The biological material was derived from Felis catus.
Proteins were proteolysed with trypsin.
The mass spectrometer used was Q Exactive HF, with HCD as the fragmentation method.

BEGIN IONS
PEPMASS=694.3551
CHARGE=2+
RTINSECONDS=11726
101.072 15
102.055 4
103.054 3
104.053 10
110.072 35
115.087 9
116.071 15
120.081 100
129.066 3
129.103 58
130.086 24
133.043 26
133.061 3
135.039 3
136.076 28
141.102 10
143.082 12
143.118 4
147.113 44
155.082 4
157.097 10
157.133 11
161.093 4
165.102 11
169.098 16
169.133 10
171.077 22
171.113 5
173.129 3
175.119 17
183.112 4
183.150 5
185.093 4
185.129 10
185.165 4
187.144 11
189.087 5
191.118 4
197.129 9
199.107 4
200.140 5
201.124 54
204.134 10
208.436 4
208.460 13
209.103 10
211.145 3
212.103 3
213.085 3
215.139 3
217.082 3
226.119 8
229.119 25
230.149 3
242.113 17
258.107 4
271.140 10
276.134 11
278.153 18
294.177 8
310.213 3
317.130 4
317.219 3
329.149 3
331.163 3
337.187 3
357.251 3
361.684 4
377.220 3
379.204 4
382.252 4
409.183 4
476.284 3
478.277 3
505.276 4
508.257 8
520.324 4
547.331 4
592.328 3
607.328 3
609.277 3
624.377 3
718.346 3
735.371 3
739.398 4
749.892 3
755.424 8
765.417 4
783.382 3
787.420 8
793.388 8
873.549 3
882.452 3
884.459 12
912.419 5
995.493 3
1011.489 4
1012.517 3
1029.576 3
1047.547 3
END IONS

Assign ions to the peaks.
101.072 -> Q immonium | 102.055 -> E immonium | 104.053 -> M immonium | 110.072 -> H immonium | 120.081 -> F immonium | 129.103 -> y1-H2O | 130.086 -> y1-NH3 | 147.113 -> y1 | 201.124 -> a2 | 229.119 -> b2 | 278.153 -> y2 | 377.220 -> y3 | 409.183 -> int. EAHA | 476.284 -> y4 | 547.331 -> y5 | 755.424 -> y7 | 884.459 -> y8 | 912.419 -> b8 | 995.493 -> y9-NH3 | 1011.489 -> b9 | 1012.517 -> y9

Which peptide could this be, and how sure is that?
* DLFQEAHAVVMK | 99%

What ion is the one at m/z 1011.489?
m/z 1011.489 is due to b9, that is, the first 9 residues (DLFQEAHAV), charge 1+.

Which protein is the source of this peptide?
glutathione transferase (A0ABI7ZEY2), residues 242 to 253; number of other genes with the same peptide: 2.

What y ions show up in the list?
y1, y2, y3, y4, y5, y7, y8 and y9.

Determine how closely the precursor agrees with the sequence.
theoretical_mz=694.3556; error=-0.7 ppm.